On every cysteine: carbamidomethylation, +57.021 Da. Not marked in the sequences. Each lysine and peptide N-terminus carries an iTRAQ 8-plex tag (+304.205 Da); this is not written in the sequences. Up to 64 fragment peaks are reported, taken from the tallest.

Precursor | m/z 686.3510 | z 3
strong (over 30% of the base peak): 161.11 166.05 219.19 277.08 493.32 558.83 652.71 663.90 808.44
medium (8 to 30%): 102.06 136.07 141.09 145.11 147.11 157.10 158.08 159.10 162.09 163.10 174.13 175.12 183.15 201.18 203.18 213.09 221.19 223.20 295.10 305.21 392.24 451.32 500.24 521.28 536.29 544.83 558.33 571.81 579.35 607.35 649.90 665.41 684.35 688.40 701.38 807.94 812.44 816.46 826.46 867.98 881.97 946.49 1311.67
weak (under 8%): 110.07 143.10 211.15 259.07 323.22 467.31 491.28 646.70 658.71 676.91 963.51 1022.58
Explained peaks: {"166.05": "y1", "295.10": "y2", "392.24": "b1", "521.28": "b2", "684.35": "b3", "558.83": "b4(2+)", "607.35": "b5(2+)", "663.90": "b6(2+)", "808.44": "b9(2+)", "881.97": "b10(2+)", "946.49": "b11(2+)", "277.08": "y2-18", "500.24": "PISSD internal", "102.06": "Imm-E", "136.07": "Imm-Y"}
Sequence: SEYKPISSDFEM[+15.9949]
Confidence in the match: near certain
Molecular formula: C77[13C]14H141N19[15N]2O30S
Theoretical neutral mass: 2056.0284 Da
Intensity explained: 40%
Bond coverage: 9 of 11
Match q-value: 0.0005
From protein: Derlin (PTTT1_LOCUS12807, A0A8J9S1Y6)
Organism: Phaeodactylum tricornutum
Stretches of unproven order: S7-D9

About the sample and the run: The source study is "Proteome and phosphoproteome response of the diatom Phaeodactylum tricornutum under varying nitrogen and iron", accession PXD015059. The sample under study is from Phaeodactylum tricornutum. Sample conditions: material: cells. The proteins had been digested by trypsin. Instrument | LTQ Orbitrap Velos.